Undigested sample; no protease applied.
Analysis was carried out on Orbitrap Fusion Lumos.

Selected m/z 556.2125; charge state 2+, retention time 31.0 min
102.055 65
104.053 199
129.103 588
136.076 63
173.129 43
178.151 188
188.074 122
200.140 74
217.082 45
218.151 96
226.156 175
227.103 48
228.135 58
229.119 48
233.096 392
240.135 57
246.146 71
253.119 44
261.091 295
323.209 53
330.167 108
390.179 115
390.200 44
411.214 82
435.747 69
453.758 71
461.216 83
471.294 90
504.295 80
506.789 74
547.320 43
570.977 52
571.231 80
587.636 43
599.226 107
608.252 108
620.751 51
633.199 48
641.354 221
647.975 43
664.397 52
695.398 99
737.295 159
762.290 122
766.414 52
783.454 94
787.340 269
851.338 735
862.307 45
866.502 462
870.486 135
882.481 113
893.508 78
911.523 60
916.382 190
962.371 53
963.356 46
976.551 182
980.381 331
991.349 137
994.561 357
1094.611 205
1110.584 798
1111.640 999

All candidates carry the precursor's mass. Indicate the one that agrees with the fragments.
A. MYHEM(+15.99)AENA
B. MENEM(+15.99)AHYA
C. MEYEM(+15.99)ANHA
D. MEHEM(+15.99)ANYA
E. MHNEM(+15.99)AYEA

Option B.

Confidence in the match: 99%
Peak labels:
102.055  imm. E
104.053  imm. M
136.076  imm. Y
233.096  a2
253.119  y2
261.091  b2
390.179  y3
461.216  y4
608.252  y5
633.199  b5-H2O
737.295  y6
787.340  y7-CH4SO
851.338  y7
916.382  y8-CH4SO
962.371  y8-H2O
963.356  y8-NH3
980.381  y8